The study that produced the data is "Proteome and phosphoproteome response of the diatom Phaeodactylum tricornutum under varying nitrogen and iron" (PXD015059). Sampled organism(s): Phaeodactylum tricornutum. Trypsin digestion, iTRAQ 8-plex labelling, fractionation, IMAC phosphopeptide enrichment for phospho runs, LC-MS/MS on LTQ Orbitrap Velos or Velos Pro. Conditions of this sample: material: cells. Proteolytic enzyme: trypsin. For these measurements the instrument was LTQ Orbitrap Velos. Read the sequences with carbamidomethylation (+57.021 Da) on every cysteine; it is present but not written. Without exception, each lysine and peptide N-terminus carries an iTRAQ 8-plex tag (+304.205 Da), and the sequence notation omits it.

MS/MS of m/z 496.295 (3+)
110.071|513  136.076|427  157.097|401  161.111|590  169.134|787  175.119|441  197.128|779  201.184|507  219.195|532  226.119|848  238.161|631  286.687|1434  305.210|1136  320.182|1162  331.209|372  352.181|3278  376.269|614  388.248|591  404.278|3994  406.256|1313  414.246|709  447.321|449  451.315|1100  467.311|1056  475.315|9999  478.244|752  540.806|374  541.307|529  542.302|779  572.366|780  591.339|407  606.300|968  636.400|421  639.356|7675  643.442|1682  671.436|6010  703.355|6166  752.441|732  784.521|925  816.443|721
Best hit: VAPVLPQM[Oxidation]VGR
Probability: 0.99
Other candidates: none close
Calculated mass: 1485.8644 Da
Matched intensity: 82%
Bond coverage: 9 of 10
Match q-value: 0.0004
Protein match: SnoaL-like domain-containing protein (PHATRDRAFT_36197, B7G0N2)
Location: 240-250
Taxon: Phaeodactylum tricornutum
Precursor neutral mass: 1485.863 Da
Residues the ladder does not order: V9-G10
Matched peaks: {"175.12": "y1", "331.21": "y3", "478.24": "y4", "606.30": "y5", "703.36": "y6", "352.18": "y6++", "816.44": "y7", "542.30": "y10++", "404.28": "b1", "475.32": "b2", "572.37": "b3", "671.44": "b4", "784.52": "b5", "414.25": "y4-CH4SO", "639.36": "y6-CH4SO", "320.18": "y6-CH4SO++", "752.44": "y7-CH4SO", "447.32": "a2", "643.44": "a4", "157.10": "internal-VG", "169.13": "internal-PV-CO", "197.13": "internal-PV", "226.12": "internal-PQ", "305.21": "whole tag"}